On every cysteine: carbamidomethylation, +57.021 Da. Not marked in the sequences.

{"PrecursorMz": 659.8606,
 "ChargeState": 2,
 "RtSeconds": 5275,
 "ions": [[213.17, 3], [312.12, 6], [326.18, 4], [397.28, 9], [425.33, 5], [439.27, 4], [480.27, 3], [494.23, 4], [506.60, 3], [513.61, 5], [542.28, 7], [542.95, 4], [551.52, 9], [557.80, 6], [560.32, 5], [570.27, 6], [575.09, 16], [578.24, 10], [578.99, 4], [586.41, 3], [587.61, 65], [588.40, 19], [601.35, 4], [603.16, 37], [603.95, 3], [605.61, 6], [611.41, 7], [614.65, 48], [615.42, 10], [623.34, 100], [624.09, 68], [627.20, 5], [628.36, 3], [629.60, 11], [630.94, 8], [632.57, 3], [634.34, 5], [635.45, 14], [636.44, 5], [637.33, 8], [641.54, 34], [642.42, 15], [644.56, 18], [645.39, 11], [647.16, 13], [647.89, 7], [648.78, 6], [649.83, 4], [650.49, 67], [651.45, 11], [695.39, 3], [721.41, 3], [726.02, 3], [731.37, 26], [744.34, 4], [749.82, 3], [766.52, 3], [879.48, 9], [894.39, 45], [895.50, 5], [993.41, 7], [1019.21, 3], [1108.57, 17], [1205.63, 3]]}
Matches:
* LPDVYGVFQFK(+6), 99%
Modified residues: a heavy SILAC label on K11
Formula: C59[13C]6H93N13O16
Explained intensity: 30%
Bonds covered: 6 of 10
Organism: Mus musculus
Peaks accounted for:
326.18	b3+
397.28	a4+
425.33	b4+
560.32	a5+
570.27	b5-H2O+
575.09	y4+
603.16	y10++
627.20	b6-H2O+
650.49	parent-H2O++
731.37	y6+
744.34	b7+
894.39	y7+
895.50	y7+ 13C
993.41	y8+
1108.57	y9+
1205.63	y10+

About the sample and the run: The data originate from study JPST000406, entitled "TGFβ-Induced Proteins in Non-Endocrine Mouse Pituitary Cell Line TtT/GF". organism=Mus musculus. Sample details: strain: TtT/GF; material: cultured cells; silac mix: vehicle (light) and TGFβ (heavy); fraction: fraction 14. Digestion enzyme: trypsin. Instrument: LTQ Orbitrap. Fragment m/z values are accurate only to about 0.5.